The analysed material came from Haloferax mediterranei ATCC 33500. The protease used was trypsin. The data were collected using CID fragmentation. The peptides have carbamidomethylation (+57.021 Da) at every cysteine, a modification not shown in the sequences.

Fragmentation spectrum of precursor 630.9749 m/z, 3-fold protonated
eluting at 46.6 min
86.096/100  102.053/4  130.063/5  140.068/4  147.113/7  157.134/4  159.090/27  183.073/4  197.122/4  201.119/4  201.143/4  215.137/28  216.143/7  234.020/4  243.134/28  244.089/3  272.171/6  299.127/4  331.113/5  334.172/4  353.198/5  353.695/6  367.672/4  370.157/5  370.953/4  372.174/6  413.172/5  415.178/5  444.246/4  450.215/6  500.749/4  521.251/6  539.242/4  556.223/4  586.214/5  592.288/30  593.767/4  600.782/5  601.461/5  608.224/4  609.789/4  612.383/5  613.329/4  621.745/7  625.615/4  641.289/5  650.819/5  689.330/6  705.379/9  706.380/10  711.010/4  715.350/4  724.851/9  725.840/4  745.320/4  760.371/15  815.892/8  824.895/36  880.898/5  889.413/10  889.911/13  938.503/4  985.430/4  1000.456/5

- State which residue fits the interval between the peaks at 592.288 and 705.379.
  Subtraction gives 113.091, which matches the residue mass of leucine or isoleucine (L/I) (113.084).

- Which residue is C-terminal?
  Lysine (K).

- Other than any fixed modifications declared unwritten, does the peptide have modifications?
  No modifications to list.

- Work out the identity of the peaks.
  147.113: y1 +K | 450.215: y4 +STD | 521.251: y5 +A | 592.288: y6 +A | 705.379: y7 +L | 353.198: y7^2+ | 689.330: y12^2+ | 724.851: y13^2+ +A | 760.371: y14^2+ +A | 824.895: y15^2+ +E | 889.413: y16^2+ +E | 243.134: b2 +IE | 372.174: b3 +E | 1000.456: b9 | 593.767: b10^2+ +W | 815.892: y15-H2O^2+ | 880.898: y16-NH3^2+ | 215.137: a2 | 86.096: immonium L/I | 102.053: immonium E | 159.090: immonium W | 216.143: a2 isotope | 889.911: y16^2+ isotope

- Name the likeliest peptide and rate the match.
  IEEAAKDNEWLAASTDK
Assignment confidence: near certain

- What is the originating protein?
  Cytochrome B (petA, I3R7V4), residues 205 to 221.

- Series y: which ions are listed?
  y1, y4, y5, y6, y7, y12, y13, y14, y15 and y16.